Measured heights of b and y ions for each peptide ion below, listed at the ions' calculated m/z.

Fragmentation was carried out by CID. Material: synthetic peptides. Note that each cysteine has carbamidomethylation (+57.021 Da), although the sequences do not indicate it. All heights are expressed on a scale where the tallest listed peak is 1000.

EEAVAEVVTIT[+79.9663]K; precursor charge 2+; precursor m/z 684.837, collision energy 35
productMz 259.092 | int 60 | ann b2+
productMz 328.127 | int 70 | ann y2+
productMz 330.130 | int 80 | ann b3+
productMz 370.701 | int 40 | ann y6++
productMz 429.198 | int 140 | ann b4+
productMz 435.223 | int 50 | ann y7++
productMz 441.211 | int 100 | ann y3+
productMz 500.235 | int 70 | ann b5+
productMz 520.275 | int 90 | ann y9++
productMz 542.259 | int 580 | ann y4+
productMz 555.794 | int 100 | ann y10++
productMz 620.315 | int 250 | ann y11++
productMz 629.278 | int 170 | ann b6+
productMz 641.327 | int 500 | ann y5+
productMz 728.346 | int 140 | ann b7+
productMz 740.395 | int 310 | ann y6+
productMz 827.415 | int 120 | ann b8+
productMz 869.438 | int 250 | ann y7+
productMz 928.462 | int 30 | ann b9+
productMz 940.475 | int 1000 | ann y8+
productMz 1039.543 | int 110 | ann y9+
productMz 1041.546 | int 20 | ann b10+
productMz 1110.581 | int 110 | ann y10+
productMz 1222.560 | int 60 | ann b11+
productMz 1239.623 | int 20 | ann y11+

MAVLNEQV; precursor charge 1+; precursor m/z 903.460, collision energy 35
productMz 302.153 | int 60 | ann b3+
productMz 375.187 | int 40 | ann y3+
productMz 415.237 | int 110 | ann b4+
productMz 489.230 | int 140 | ann y4+
productMz 529.280 | int 150 | ann b5+
productMz 602.314 | int 270 | ann y5+
productMz 658.323 | int 370 | ann b6+
productMz 701.383 | int 200 | ann y6+
productMz 772.420 | int 30 | ann y7+
productMz 786.381 | int 1000 | ann b7+

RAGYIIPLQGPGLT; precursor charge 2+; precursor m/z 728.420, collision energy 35
productMz 387.224 | int 50 | ann y4+
productMz 444.245 | int 120 | ann y5+
productMz 448.230 | int 10 | ann b4+
productMz 561.314 | int 70 | ann b5+
productMz 572.304 | int 50 | ann y6+
productMz 612.348 | int 220 | ann b12++
productMz 668.890 | int 950 | ann b13++
productMz 674.398 | int 1000 | ann b6+
productMz 782.441 | int 880 | ann y8+
productMz 884.535 | int 80 | ann b8+
productMz 895.525 | int 80 | ann y9+
productMz 1012.594 | int 250 | ann b9+
productMz 1069.615 | int 110 | ann b10+
productMz 1223.690 | int 10 | ann b12+

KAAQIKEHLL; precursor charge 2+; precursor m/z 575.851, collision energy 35
productMz 200.139 | int 20 | ann b2+
productMz 245.186 | int 30 | ann y2+
productMz 271.176 | int 20 | ann b3+
productMz 382.245 | int 70 | ann y3+
productMz 399.235 | int 10 | ann b4+
productMz 453.761 | int 130 | ann b8++
productMz 476.285 | int 80 | ann y8++
productMz 510.303 | int 1000 | ann b9++
productMz 512.319 | int 230 | ann b5+
productMz 639.382 | int 90 | ann y5+
productMz 640.414 | int 60 | ann b6+
productMz 752.466 | int 80 | ann y6+
productMz 769.457 | int 30 | ann b7+
productMz 880.525 | int 20 | ann y7+
productMz 906.516 | int 80 | ann b8+
productMz 951.562 | int 70 | ann y8+
productMz 1019.600 | int 30 | ann b9+
productMz 1022.599 | int 80 | ann y9+

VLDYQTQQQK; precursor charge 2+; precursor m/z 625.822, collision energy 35
productMz 213.160 | int 140 | ann b2+
productMz 275.171 | int 70 | ann y2+
productMz 328.187 | int 290 | ann b3+
productMz 380.701 | int 20 | ann y6++
productMz 403.230 | int 170 | ann y3+
productMz 462.233 | int 50 | ann y7++
productMz 491.250 | int 130 | ann b4+
productMz 519.746 | int 250 | ann y8++
productMz 531.289 | int 220 | ann y4+
productMz 576.288 | int 220 | ann y9++
productMz 619.309 | int 70 | ann b5+
productMz 632.336 | int 370 | ann y5+
productMz 720.356 | int 110 | ann b6+
productMz 760.395 | int 430 | ann y6+
productMz 848.415 | int 160 | ann b7+
productMz 923.458 | int 410 | ann y7+
productMz 976.473 | int 110 | ann b8+
productMz 1038.485 | int 1000 | ann y8+
productMz 1104.532 | int 150 | ann b9+
productMz 1151.569 | int 20 | ann y9+

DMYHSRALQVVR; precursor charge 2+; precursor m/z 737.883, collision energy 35
productMz 501.314 | int 20 | ann y4+
productMz 533.317 | int 20 | ann y9++
productMz 547.197 | int 10 | ann b4+
productMz 551.759 | int 100 | ann b9++
productMz 601.293 | int 60 | ann b10++
productMz 614.398 | int 40 | ann y5+
productMz 650.827 | int 10 | ann b11++
productMz 680.369 | int 1000 | ann y11++
productMz 685.436 | int 50 | ann y6+
productMz 974.451 | int 20 | ann b8+
productMz 1102.510 | int 20 | ann b9+
productMz 1201.578 | int 20 | ann b10+
productMz 1300.647 | int 70 | ann b11+

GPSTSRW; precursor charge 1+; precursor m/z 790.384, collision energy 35
productMz 361.198 | int 56 | ann y2+
productMz 430.193 | int 56 | ann b5+
productMz 448.230 | int 83 | ann y3+
productMz 549.278 | int 83 | ann y4+
productMz 586.294 | int 1000 | ann b6+
productMz 636.310 | int 111 | ann y5+
productMz 733.363 | int 56 | ann y6+

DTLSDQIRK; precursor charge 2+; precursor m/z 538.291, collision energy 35
productMz 217.082 | int 100 | ann b2+
productMz 272.682 | int 10 | ann y4++
productMz 303.214 | int 100 | ann y2+
productMz 330.166 | int 70 | ann b3+
productMz 373.711 | int 210 | ann y6++
productMz 416.298 | int 160 | ann y3+
productMz 417.198 | int 100 | ann b4+
productMz 430.253 | int 650 | ann y7++
productMz 465.238 | int 10 | ann b8++
productMz 480.777 | int 1000 | ann y8++
productMz 532.225 | int 30 | ann b5+
productMz 544.357 | int 310 | ann y4+
productMz 659.383 | int 230 | ann y5+
productMz 660.284 | int 80 | ann b6+
productMz 746.416 | int 810 | ann y6+
productMz 773.368 | int 20 | ann b7+
productMz 859.500 | int 180 | ann y7+
productMz 929.469 | int 120 | ann b8+

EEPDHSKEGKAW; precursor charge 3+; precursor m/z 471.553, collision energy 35
productMz 403.214 | int 273 | ann y7++
productMz 577.783 | int 1000 | ann y10++
productMz 590.293 | int 182 | ann y5+

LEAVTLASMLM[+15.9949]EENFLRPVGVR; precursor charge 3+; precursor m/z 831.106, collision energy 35
productMz 243.134 | int 30 | ann b2+
productMz 314.171 | int 60 | ann b3+
productMz 342.219 | int 20 | ann y6++
productMz 398.761 | int 10 | ann y7++
productMz 413.239 | int 40 | ann b4+
productMz 472.295 | int 20 | ann y8++
productMz 514.287 | int 20 | ann b5+
productMz 527.330 | int 30 | ann y5+
productMz 529.317 | int 40 | ann y9++
productMz 593.838 | int 20 | ann y10++
productMz 627.371 | int 70 | ann b6+
productMz 658.359 | int 40 | ann y11++
productMz 683.431 | int 20 | ann y6+
productMz 698.408 | int 50 | ann b7+
productMz 731.877 | int 150 | ann y12++
productMz 785.440 | int 30 | ann b8+
productMz 788.419 | int 250 | ann y13++
productMz 796.515 | int 30 | ann y7+
productMz 853.939 | int 190 | ann y14++
productMz 897.456 | int 610 | ann y15++
productMz 916.481 | int 20 | ann b9+
productMz 932.974 | int 820 | ann y16++
productMz 982.995 | int 20 | ann b17++
productMz 989.516 | int 390 | ann y17++
productMz 1029.565 | int 20 | ann b10+
productMz 1031.521 | int 50 | ann b18++
productMz 1040.040 | int 1000 | ann y18++
productMz 1057.626 | int 20 | ann y9+
productMz 1081.055 | int 20 | ann b19++
productMz 1089.574 | int 270 | ann y19++
productMz 1125.093 | int 670 | ann y20++
productMz 1189.614 | int 50 | ann y21++

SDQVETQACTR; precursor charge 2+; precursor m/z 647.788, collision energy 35
productMz 203.066 | int 10 | ann b2+
productMz 276.167 | int 110 | ann y2+
productMz 331.125 | int 210 | ann b3+
productMz 368.674 | int 40 | ann y6++
productMz 430.193 | int 350 | ann b4+
productMz 436.197 | int 460 | ann y3+
productMz 507.234 | int 580 | ann y4+
productMz 546.759 | int 260 | ann y9++
productMz 559.236 | int 330 | ann b5+
productMz 604.272 | int 90 | ann y10++
productMz 635.293 | int 300 | ann y5+
productMz 660.284 | int 60 | ann b6+
productMz 736.341 | int 720 | ann y6+
productMz 788.342 | int 250 | ann b7+
productMz 859.379 | int 220 | ann b8+
productMz 865.383 | int 1000 | ann y7+
productMz 964.452 | int 360 | ann y8+
productMz 1019.410 | int 110 | ann b9+
productMz 1120.458 | int 70 | ann b10+